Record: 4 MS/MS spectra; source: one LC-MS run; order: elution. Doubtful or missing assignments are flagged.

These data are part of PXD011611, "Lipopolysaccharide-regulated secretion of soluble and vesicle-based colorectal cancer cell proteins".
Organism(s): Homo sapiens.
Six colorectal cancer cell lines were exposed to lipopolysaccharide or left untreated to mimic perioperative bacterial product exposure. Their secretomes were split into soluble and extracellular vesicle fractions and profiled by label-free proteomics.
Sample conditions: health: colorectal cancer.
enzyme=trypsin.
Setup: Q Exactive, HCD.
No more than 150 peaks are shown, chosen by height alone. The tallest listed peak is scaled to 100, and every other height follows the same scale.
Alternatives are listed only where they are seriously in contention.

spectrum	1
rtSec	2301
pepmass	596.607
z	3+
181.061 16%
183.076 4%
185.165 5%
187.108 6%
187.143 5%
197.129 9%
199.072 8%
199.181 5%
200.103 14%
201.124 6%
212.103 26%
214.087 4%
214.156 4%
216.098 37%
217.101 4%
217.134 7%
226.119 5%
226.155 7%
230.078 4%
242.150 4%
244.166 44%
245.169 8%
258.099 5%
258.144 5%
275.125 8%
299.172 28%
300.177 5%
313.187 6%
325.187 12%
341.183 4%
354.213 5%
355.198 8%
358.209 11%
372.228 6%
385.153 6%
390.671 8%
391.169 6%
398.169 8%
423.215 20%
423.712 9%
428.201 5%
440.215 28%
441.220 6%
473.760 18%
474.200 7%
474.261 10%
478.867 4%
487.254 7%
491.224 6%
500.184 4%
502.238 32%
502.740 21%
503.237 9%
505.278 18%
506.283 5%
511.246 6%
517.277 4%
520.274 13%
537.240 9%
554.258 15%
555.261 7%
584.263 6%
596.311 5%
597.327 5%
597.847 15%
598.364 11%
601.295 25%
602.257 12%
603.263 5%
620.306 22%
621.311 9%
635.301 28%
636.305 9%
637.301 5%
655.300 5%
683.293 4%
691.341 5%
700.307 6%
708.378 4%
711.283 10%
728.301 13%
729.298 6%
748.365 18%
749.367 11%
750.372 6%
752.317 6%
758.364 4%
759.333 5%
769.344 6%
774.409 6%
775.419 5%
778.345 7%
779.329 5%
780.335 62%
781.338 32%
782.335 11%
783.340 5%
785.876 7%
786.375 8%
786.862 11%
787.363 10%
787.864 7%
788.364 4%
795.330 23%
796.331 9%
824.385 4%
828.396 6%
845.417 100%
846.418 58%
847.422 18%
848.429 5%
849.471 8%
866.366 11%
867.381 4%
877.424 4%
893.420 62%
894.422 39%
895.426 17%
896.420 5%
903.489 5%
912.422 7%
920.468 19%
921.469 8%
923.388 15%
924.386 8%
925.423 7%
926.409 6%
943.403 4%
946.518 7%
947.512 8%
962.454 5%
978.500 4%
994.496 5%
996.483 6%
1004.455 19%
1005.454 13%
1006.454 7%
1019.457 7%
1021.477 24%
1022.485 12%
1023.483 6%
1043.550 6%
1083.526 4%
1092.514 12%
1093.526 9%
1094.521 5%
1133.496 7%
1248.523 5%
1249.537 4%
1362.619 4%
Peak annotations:
y2: 244.166
y3: 372.228
y4: 487.254
y5: 601.295
y6: 748.365
y7: 845.417
y7^2+: 423.215
y8: 1019.457
y9: 1133.496
y10: 1248.523
y13^2+: 786.862
b2: 216.098
b6: 655.300
b7: 769.344
b8: 943.403
y2-H2O: 226.155
y3-H2O: 354.213
y3-NH3: 355.198
y5-NH3: 584.263
y7-NH3: 828.396
y13-NH3^2+: 778.345
b2-NH3: 199.072
b7-NH3: 752.317
internal PNL: 325.187
internal PNLD: 440.215
internal PFND: 474.200
internal PNLDN: 554.258
internal PFNDQ: 602.257
internal PNLDNC(+71.04): 728.301
b2 M+1: 217.101
y2 M+1: 245.169
y7^2+ M+1: 423.712
internal PNLD M+1: 441.220
internal PNLDN M+1: 555.261
internal PFNDQ M+1: 603.263
internal PNLDNC(+71.04) M+1: 729.298
y6 M+1: 749.367
y6 M+2: 750.372
y13^2+ M+1: 787.363
y13^2+ M+2: 787.864
y13^2+ M+3: 788.364
y7 M+1: 846.418
y7 M+2: 847.422
y7 M+3: 848.429
Assignment: SQPNLDNC(+71.04)PFNDQPK
Confidence: 90%
Molecular formula: C75H114N22O27S | Matched intensity: 36% | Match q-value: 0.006

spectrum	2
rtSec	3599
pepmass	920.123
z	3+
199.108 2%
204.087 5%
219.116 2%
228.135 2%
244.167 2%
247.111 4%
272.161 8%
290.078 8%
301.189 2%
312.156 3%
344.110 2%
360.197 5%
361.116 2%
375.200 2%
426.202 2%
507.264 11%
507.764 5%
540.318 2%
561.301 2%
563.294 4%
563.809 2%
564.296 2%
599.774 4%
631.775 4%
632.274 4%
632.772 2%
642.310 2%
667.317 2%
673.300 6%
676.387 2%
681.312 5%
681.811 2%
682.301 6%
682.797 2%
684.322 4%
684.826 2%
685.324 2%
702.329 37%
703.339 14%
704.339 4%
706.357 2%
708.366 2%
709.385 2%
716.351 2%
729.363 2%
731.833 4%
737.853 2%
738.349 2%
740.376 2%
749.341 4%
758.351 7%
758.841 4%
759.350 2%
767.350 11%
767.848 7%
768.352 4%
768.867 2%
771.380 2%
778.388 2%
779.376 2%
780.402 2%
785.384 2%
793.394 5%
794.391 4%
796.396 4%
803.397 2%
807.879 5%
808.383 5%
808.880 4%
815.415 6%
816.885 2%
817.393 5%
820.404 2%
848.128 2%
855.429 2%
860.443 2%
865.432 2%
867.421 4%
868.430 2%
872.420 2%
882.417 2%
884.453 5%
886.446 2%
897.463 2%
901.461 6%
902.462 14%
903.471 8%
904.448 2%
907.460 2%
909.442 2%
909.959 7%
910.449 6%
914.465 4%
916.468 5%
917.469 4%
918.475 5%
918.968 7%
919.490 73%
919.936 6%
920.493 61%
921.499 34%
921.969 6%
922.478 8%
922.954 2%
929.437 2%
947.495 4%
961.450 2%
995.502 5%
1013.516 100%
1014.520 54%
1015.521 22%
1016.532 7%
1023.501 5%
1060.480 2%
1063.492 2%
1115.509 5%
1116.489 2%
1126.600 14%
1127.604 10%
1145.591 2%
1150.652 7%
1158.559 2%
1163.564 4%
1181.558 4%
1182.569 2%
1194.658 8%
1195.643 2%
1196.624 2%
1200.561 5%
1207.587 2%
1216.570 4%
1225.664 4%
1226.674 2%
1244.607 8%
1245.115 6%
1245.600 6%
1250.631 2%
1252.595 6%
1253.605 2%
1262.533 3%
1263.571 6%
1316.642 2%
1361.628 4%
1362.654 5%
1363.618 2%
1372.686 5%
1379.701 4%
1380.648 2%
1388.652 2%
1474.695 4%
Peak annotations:
y6: 702.329
y7: 815.415
y8: 916.468
y9: 1013.516
y9^2+: 507.264
y10: 1126.600
y10^2+: 563.809
y11: 1225.664
b3: 272.161
b7: 785.384
b11: 1200.561
b14^2+: 767.350
b15^2+: 816.885
y6-H2O: 684.322
y9-H2O: 995.502
b14-H2O^2+: 758.351
b14-NH3^2+: 758.841
b15-H2O^2+: 807.879
a3: 244.167
internal TP: 199.108
internal VM(+15.99)-CO: 219.116
internal VM(+15.99): 247.111
internal PVD: 312.156
internal M(+15.99)VL: 360.197
y9^2+ M+1: 507.764
y6-H2O M+1: 685.324
b14^2+ M+1: 767.848
b14^2+ M+2: 768.352
b15-H2O^2+ M+1: 808.383
b15-H2O^2+ M+2: 808.880
y8 M+1: 917.469
y9 M+1: 1014.520
y9 M+2: 1015.521
y9 M+3: 1016.532
y10 M+1: 1127.604
y11 M+1: 1226.674
Assignment: VATPVDW(+15.99)KDGDSVM(+15.99)VLPTIPEEEAK
Confidence: 35%
Also possible: something else, probability 65%

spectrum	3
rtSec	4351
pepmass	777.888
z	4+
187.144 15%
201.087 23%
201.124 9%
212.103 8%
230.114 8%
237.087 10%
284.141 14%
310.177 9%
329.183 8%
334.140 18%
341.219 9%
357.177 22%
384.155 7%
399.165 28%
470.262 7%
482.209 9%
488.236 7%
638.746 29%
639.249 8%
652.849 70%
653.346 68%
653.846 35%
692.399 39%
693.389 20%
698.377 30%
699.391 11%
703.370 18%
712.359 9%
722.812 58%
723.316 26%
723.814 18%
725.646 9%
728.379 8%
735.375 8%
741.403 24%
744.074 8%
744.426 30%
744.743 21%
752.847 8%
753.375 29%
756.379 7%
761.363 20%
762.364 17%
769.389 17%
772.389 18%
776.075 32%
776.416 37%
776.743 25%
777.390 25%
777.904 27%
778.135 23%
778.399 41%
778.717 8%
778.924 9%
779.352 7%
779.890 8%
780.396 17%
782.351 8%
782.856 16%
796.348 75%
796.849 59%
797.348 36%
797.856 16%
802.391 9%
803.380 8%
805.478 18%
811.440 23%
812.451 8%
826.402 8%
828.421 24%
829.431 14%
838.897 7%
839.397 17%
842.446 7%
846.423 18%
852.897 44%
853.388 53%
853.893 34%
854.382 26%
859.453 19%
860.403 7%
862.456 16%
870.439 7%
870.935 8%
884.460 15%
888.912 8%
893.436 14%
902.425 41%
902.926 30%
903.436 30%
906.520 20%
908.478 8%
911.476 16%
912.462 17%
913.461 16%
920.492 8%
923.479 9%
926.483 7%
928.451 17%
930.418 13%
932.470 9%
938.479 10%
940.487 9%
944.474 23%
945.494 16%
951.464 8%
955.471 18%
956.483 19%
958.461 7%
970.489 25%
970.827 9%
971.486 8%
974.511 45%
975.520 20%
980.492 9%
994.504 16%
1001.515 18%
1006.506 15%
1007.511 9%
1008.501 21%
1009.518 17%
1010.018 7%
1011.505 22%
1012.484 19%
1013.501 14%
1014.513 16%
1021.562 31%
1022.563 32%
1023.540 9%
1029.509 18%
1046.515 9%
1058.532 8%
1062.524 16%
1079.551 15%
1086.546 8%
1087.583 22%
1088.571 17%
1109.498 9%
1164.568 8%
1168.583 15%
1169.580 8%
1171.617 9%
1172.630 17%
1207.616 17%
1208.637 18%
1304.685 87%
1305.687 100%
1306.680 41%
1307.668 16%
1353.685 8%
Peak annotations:
y6: 692.399
y7: 805.478
y8: 906.520
y9: 1021.562
y10: 1207.616
y11: 1304.685
y11^2+: 652.849
y23^3+: 912.462
b2: 201.087
b13^2+: 722.812
b13^3+: 482.209
b14^2+: 796.348
b15^2+: 852.897
b16^2+: 902.425
b16-H2O^2+: 893.436
a3: 230.114
internal PWD: 399.165
y11^2+ M+1: 653.346
y11^2+ M+2: 653.846
b13^2+ M+1: 723.316
b13^2+ M+2: 723.814
b14^2+ M+1: 796.849
b14^2+ M+2: 797.348
b14^2+ M+3: 797.856
b16^2+ M+1: 902.926
y9 M+1: 1022.563
y11 M+1: 1305.687
y11 M+2: 1306.680
Assignment: AEGDGKM(+15.99)HITLC(+57.02)DFIVPWDTLSTTQKK at M+1
Confidence: 90%
Molecular formula: C136H215N35O44S2 | Matched intensity: 36% | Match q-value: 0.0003

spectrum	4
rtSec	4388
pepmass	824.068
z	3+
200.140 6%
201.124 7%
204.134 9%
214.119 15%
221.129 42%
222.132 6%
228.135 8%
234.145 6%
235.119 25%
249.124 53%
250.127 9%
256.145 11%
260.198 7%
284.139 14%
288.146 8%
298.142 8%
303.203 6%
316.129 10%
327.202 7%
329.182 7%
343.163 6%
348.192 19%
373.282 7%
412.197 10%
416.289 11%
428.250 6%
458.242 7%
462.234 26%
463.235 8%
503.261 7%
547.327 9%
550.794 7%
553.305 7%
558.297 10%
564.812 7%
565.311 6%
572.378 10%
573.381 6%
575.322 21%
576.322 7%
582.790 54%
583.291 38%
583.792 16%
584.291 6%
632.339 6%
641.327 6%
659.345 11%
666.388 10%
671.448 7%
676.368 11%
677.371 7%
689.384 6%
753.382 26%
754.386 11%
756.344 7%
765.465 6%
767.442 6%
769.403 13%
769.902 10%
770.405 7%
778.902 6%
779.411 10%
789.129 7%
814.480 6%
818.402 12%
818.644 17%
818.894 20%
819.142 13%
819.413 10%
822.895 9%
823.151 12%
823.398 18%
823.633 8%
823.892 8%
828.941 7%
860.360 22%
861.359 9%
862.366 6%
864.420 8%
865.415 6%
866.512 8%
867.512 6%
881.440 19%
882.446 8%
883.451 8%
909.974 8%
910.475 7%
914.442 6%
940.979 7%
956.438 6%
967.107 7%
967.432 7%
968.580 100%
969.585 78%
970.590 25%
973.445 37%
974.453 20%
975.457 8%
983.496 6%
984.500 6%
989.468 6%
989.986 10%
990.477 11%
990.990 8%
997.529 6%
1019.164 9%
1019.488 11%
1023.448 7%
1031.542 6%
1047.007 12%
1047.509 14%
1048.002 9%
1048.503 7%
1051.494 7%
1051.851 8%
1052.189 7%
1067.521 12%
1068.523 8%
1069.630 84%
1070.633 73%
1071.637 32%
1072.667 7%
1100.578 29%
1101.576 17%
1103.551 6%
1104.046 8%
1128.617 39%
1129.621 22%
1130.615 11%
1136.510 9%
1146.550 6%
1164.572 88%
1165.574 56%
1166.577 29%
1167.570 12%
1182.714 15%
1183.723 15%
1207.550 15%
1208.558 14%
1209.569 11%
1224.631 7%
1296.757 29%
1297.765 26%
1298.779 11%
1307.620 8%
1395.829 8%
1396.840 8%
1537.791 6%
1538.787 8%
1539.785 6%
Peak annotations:
y2: 234.145
y7: 753.382
y8: 881.440
y9: 1067.521
y10: 1164.572
y10^2+: 582.790
b2: 200.140
b7: 860.360
b8: 973.445
b9: 1136.510
b10: 1207.550
y7-CH4SO: 689.384
y8-NH3: 864.420
y10-CH4SO: 1100.578
y10-CH4SO^2+: 550.794
internal IYA: 348.192
internal PWQ: 412.197
y10^2+ M+1: 583.291
y10^2+ M+2: 583.792
y10^2+ M+3: 584.291
y7 M+1: 754.386
b7 M+1: 861.359
b7 M+2: 862.366
y8 M+1: 882.446
y8 M+2: 883.451
b8 M+1: 974.453
b8 M+2: 975.457
y9 M+1: 1068.523
y10-CH4SO M+1: 1101.576
y10 M+1: 1165.574
y10 M+2: 1166.577
y10 M+3: 1167.570
b10 M+1: 1208.558
b10 M+2: 1209.569
Assignment: KAFC(+47.98)SFQIYAVPWQGTM(+15.99)TLSK
Confidence: 80%
Also possible: something else, probability 20%